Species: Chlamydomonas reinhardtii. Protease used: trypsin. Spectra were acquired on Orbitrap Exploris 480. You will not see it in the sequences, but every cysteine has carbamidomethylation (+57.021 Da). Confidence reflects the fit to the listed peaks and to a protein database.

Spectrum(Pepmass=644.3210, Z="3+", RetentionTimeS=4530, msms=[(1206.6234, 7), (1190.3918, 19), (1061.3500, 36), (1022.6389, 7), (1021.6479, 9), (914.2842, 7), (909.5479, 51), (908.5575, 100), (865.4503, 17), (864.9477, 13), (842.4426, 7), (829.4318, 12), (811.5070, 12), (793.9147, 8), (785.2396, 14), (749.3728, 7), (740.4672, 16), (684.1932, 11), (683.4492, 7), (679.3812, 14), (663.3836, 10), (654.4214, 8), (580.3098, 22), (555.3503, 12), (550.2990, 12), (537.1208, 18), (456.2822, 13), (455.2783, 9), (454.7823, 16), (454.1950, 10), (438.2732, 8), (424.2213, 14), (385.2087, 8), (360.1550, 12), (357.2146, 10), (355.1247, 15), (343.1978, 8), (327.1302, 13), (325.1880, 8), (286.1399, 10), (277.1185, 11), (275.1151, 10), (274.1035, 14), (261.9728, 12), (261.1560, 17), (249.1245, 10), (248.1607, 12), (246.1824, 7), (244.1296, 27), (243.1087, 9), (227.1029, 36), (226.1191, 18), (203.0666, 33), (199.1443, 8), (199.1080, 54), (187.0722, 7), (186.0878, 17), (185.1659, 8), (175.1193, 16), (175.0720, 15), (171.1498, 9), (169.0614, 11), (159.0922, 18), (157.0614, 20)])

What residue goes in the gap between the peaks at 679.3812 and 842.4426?
The gap comes to 163.0614. The residue that fits is tyrosine (Y), residue mass 163.0633.

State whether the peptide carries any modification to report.
No, there is none to report.

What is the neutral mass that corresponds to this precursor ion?
1929.941 Da [(m/z − 1.00728) × 3].

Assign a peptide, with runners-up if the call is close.
SDAAFRPGTWYVGVYNK (0.99)

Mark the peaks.
203.0666 b2; 244.1296 y2-NH3; 580.3098 y5; 159.0922 W immonium; 261.1560 y2; 865.4503 y15(2+) iso1; 175.0720 a2; 679.3812 y6; 274.1035 b3; 424.2213 y3; 327.1302 b4-H2O; 864.9477 y15(2+); 829.4318 y14(2+); 793.9147 y13(2+); 842.4426 y7

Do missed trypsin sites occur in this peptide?
None present.